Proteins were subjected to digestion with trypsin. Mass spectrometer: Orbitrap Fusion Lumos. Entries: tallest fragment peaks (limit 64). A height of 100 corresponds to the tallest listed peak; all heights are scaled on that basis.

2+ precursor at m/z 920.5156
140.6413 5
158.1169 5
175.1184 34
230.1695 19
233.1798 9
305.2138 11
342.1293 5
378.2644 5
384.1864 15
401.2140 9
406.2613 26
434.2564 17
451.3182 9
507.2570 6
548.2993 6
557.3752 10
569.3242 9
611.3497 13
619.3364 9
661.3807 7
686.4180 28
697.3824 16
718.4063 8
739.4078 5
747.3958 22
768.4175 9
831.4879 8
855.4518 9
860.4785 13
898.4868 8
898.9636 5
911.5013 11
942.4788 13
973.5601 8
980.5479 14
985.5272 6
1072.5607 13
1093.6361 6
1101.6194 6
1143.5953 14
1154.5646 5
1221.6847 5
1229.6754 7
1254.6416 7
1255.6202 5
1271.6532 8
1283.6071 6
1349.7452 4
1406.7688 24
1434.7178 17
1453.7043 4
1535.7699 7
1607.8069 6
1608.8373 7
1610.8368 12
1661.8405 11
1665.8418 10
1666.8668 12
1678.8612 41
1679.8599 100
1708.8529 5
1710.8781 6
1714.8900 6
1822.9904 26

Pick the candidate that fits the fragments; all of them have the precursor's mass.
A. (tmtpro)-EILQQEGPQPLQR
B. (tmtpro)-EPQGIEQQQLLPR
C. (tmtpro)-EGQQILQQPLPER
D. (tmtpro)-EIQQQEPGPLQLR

Candidate C, (tmtpro)-EGQQILQQPLPER. The number of matched b and y ions is 3 for A, 3 for B, 16 for C and 3 for D.

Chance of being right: 99%
Peak annotations: 175.1184 -> y1 | 401.2140 -> y3 | 611.3497 -> y5 | 739.4078 -> y6 | 980.5479 -> y8 | 1093.6361 -> y9 | 1221.6847 -> y10 | 1349.7452 -> y11 | 1406.7688 -> y12 | 434.2564 -> b1 | 619.3364 -> b3 | 747.3958 -> b4 | 860.4785 -> b5 | 973.5601 -> b6 | 1101.6194 -> b7 | 1229.6754 -> b8 | 384.1864 -> y3-NH3 | 406.2613 -> a1 | 911.5013 -> precursor-H2O(2+) | 305.2138 -> cleaved tag